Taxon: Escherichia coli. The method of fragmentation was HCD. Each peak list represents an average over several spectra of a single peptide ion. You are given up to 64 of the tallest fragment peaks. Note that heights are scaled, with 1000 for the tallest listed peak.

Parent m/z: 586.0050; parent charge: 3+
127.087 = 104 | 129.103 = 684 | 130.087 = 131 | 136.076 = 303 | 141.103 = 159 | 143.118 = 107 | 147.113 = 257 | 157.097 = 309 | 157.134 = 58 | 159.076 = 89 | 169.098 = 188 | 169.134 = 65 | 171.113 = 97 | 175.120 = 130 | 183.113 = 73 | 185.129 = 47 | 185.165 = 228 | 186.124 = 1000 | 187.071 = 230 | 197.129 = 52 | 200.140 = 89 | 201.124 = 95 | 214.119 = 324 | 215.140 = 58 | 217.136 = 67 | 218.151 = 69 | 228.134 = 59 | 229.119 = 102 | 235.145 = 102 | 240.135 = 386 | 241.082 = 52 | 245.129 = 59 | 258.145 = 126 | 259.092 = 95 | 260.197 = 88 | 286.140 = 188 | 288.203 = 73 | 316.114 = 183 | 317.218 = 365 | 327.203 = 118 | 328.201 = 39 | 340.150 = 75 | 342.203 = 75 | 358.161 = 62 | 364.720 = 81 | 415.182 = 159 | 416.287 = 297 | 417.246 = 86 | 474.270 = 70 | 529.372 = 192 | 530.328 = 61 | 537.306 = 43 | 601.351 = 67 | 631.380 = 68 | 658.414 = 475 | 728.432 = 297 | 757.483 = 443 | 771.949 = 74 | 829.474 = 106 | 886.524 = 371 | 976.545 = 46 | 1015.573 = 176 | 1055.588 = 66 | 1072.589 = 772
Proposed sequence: NVLVEKPFTPTIAQAK [70%]; alternatively NVLVEKPFTPTLAQAK [30%]
Fragment assignments under the best match:
  186.124 a2
  129.103 y1-H2O
  214.119 b2
  728.432 y7
  147.113 y1
  130.087 y1-NH3
  327.203 b3
  829.474 y8
  201.124 y2-NH3
  200.140 y2-H2O
  417.246 y4
  364.720 y7++
  342.203 int. LVE
  771.949 y14++
  474.270 int. KPFT
  218.151 y2
  631.380 y6
  601.351 y11++
  1055.588 y10-H2O
  530.328 y5
  976.545 y9
  537.306 y10++
  328.201 y3-H2O